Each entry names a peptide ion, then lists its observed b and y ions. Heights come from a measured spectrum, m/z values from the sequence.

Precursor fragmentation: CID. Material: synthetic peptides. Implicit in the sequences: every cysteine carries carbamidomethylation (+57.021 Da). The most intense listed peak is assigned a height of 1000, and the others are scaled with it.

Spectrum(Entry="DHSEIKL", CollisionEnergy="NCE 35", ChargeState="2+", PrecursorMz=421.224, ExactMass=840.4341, msms={132.102: (123, "y1"), 235.088: (92, "b4++"), 253.093: (969, "b2"), 260.197: (231, "y2"), 340.125: (108, "b3"), 355.677: (354, "b6++"), 363.711: (646, "y6++"), 373.281: (569, "y3"), 469.168: (615, "b4"), 502.324: (92, "y4"), 582.252: (1000, "b5"), 589.356: (861, "y5"), 710.347: (261, "b6")})

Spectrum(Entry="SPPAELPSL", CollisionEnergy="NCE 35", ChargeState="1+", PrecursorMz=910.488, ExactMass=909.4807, msms={316.187: (30, "y3"), 353.182: (10, "b4"), 429.271: (50, "y4"), 482.225: (70, "b5"), 595.309: (1000, "b6"), 692.361: (40, "b7"), 726.403: (110, "y7"), 779.393: (50, "b8"), 823.456: (20, "y8")})

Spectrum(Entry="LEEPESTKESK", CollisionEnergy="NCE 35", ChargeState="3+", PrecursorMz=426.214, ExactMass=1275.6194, msms={234.145: (136, "y2"), 243.134: (500, "b2"), 340.185: (76, "y6++"), 372.177: (91, "b3"), 404.706: (30, "y7++"), 453.232: (439, "y8++"), 517.754: (1000, "y9++"), 522.248: (91, "b9++"), 582.275: (545, "y10++"), 679.362: (30, "y6"), 905.457: (15, "y8")})

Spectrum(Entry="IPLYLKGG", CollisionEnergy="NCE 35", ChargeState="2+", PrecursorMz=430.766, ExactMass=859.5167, msms={211.144: (120, "b2"), 261.156: (20, "y3"), 324.228: (30, "b3"), 325.697: (50, "y6++"), 364.739: (20, "b6++"), 374.240: (1000, "y4"), 393.250: (10, "b7++"), 487.292: (20, "b4"), 537.303: (80, "y5"), 600.376: (20, "b5"), 650.387: (170, "y6"), 728.471: (20, "b6"), 747.440: (110, "y7")})

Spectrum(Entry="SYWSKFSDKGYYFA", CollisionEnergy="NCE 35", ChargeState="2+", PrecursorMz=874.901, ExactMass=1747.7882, msms={251.103: (34, "b2"), 400.187: (69, "y3"), 437.182: (184, "b3"), 524.214: (276, "b4"), 549.251: (23, "y9++"), 563.250: (23, "y4"), 565.269: (34, "b9++"), 593.780: (23, "b10++"), 613.298: (69, "y10++"), 620.271: (23, "y5"), 652.309: (161, "b5"), 656.814: (69, "y11++"), 675.312: (103, "b11++"), 748.366: (552, "y6"), 749.854: (632, "y12++"), 756.843: (586, "b12++"), 799.377: (379, "b6"), 830.378: (1000, "b13++"), 831.385: (345, "y13++"), 863.393: (138, "y7"), 886.409: (138, "b7"), 950.425: (460, "y8"), 1001.436: (425, "b8"), 1097.494: (885, "y9"), 1129.531: (333, "b9"), 1186.553: (103, "b10"), 1225.589: (264, "y10"), 1312.621: (356, "y11"), 1349.616: (506, "b11"), 1498.700: (69, "y12"), 1512.679: (184, "b12")})

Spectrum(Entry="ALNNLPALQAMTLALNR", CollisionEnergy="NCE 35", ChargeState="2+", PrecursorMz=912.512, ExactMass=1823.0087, msms={402.246: (30, "y3"), 413.214: (40, "b4"), 473.283: (90, "y4"), 509.279: (80, "y9++"), 526.298: (190, "b5"), 586.367: (50, "y5"), 649.866: (20, "y12++"), 687.415: (70, "y6"), 694.388: (20, "b7"), 706.408: (20, "y13++"), 763.430: (30, "y14++"), 807.472: (50, "b8"), 818.455: (60, "y7"), 820.451: (70, "y15++"), 876.993: (10, "y16++"), 889.492: (140, "y8"), 935.531: (20, "b9"), 1006.568: (20, "b10"), 1017.551: (130, "y9"), 1130.635: (40, "y10"), 1137.609: (30, "b11"), 1201.672: (20, "y11"), 1238.656: (30, "b12"), 1298.725: (1000, "y12"), 1351.740: (60, "b13"), 1411.809: (40, "y13"), 1422.777: (40, "b14"), 1535.861: (30, "b15"), 1649.904: (10, "b16")})

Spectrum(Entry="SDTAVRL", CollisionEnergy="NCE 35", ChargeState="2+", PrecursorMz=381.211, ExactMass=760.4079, msms={132.102: (91, "y1"), 203.066: (545, "b2"), 280.182: (182, "y5++"), 288.203: (182, "y2"), 304.114: (273, "b3"), 315.664: (91, "b6++"), 375.151: (273, "b4"), 387.271: (545, "y3"), 458.309: (364, "y4"), 474.219: (91, "b5"), 559.356: (1000, "y5"), 630.321: (273, "b6")})

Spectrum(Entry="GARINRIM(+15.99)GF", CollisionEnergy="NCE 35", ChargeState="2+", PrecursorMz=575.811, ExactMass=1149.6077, msms={166.086: (47, "y1"), 223.108: (128, "y2"), 285.167: (140, "b3"), 334.701: (186, "b6++"), 370.143: (140, "y3"), 377.189: (1000, "y6++"), 391.243: (70, "b7++"), 398.251: (47, "b4"), 433.731: (35, "y7++"), 464.761: (81, "b8++"), 483.227: (70, "y4"), 493.272: (291, "b9++"), 512.294: (163, "b5"), 547.300: (70, "y9++"), 639.328: (47, "y5"), 668.395: (47, "b6"), 753.371: (128, "y6"), 866.455: (221, "y7"), 985.536: (12, "b9")})

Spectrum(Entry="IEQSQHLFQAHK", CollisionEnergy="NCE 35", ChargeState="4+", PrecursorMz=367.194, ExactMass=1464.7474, msms={147.113: (77, "y1"), 243.134: (461, "b2"), 284.172: (77, "y2"), 294.164: (38, "y7+++"), 315.672: (115, "y5++"), 336.851: (77, "y8+++"), 355.209: (192, "y3"), 372.214: (77, "y6++"), 408.548: (1000, "y10+++"), 418.717: (38, "b7++"), 440.743: (615, "y7++"), 451.562: (192, "y11+++"), 483.267: (115, "y4"), 492.251: (77, "b8++"), 504.772: (77, "y8++"), 548.288: (692, "y9++"), 612.318: (38, "y10++"), 630.336: (77, "y5")})

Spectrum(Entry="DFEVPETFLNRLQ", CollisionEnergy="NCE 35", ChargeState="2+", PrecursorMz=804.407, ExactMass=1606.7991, msms={260.160: (20, "y2"), 263.103: (80, "b2"), 392.145: (250, "b3"), 416.262: (30, "y3"), 491.214: (210, "b4"), 530.305: (70, "y4"), 559.304: (190, "y9++"), 608.838: (100, "y10++"), 643.389: (70, "y5"), 673.359: (30, "y11++"), 674.830: (50, "b11++"), 717.309: (30, "b6"), 731.372: (60, "b12++"), 790.457: (50, "y6"), 818.357: (20, "b7"), 891.505: (50, "y7"), 965.425: (40, "b8"), 1020.547: (20, "y8"), 1078.509: (50, "b9"), 1117.600: (1000, "y9"), 1192.552: (20, "b10"), 1216.668: (40, "y10"), 1348.653: (50, "b11"), 1461.737: (70, "b12")})

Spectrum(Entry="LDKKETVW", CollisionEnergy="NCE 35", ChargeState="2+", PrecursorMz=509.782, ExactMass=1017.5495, msms={205.097: (350, "y1"), 229.118: (490, "b2"), 304.166: (60, "y2"), 357.213: (20, "b3"), 358.203: (20, "b6++"), 395.727: (1000, "y6++"), 405.213: (10, "y3"), 407.737: (130, "b7++"), 453.240: (170, "y7++"), 485.308: (30, "b4"), 534.256: (10, "y4"), 614.351: (60, "b5"), 662.351: (90, "y5"), 715.398: (90, "b6"), 790.446: (120, "y6"), 814.467: (600, "b7"), 905.473: (40, "y7")})

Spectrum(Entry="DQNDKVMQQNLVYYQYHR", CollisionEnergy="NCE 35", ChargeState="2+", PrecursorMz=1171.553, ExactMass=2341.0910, msms={358.136: (10, "b3"), 473.163: (50, "b4"), 475.241: (100, "y3"), 601.258: (50, "b5"), 603.300: (160, "y4"), 700.326: (220, "b6"), 766.363: (410, "y5"), 821.893: (20, "y12++"), 831.367: (100, "b7"), 871.428: (20, "y13++"), 929.426: (1000, "y6"), 935.475: (360, "y14++"), 959.425: (70, "b8"), 992.989: (40, "y15++"), 1028.495: (400, "y7"), 1050.010: (160, "y16++"), 1084.497: (10, "b17++"), 1087.484: (80, "b9"), 1114.039: (680, "y17++"), 1141.579: (270, "y8"), 1201.527: (30, "b10"), 1255.622: (310, "y9"), 1314.611: (60, "b11"), 1383.680: (300, "y10"), 1413.679: (160, "b12"), 1511.739: (310, "y11"), 1576.742: (80, "b13"), 1642.779: (560, "y12"), 1739.806: (40, "b14"), 1741.848: (200, "y13"), 1867.864: (40, "b15"), 1869.943: (30, "y14")})

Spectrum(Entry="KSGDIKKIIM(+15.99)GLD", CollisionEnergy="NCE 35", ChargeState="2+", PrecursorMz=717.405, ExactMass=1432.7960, msms={247.129: (34, "y2"), 388.183: (138, "b4"), 403.228: (17, "y7++"), 451.186: (34, "y4"), 501.267: (86, "b5"), 523.818: (34, "y9++"), 564.270: (86, "y5"), 565.834: (190, "b10++"), 581.331: (34, "y10++"), 594.344: (207, "b11++"), 609.842: (121, "y11++"), 629.362: (190, "b6"), 650.886: (1000, "b12++"), 653.358: (362, "y12++"), 677.354: (86, "y6"), 757.457: (52, "b7"), 805.449: (103, "y7"), 870.541: (103, "b8"), 933.544: (103, "y8"), 983.625: (207, "b9"), 1046.628: (138, "y9"), 1130.660: (17, "b10"), 1187.682: (52, "b11"), 1218.676: (17, "y11"), 1305.708: (52, "y12")})